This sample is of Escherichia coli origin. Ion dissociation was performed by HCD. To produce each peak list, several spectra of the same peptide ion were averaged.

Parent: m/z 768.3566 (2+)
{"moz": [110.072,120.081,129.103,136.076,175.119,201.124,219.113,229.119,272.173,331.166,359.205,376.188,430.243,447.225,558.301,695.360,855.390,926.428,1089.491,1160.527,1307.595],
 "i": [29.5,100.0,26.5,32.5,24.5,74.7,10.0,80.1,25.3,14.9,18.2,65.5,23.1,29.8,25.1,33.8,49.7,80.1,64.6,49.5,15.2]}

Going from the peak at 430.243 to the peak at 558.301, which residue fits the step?
Measured gap 128.058 versus residue mass 128.059: a match to glutamine (Q).

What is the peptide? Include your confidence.
DLFAYAC(cam)HQASPR
Probability: 0.99

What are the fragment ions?
175.12: y1
272.17: y2
359.21: y3
430.24: y4
558.30: y5
695.36: y6
855.39: y7
926.43: y8
1089.49: y9
1160.53: y10
1307.60: y11
229.12: b2
376.19: b3
447.23: b4
201.12: a2
219.11: internal FA
110.07: Imm-H
120.08: Imm-F
136.08: Imm-Y

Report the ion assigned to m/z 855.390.
m/z 855.390 is identified as y7, representing the last 7 residues (CHQASPR), charge 1+.

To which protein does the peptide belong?
HTH-type transcriptional regulatory protein TyrR (tyrR, P07604), residues 241 to 253.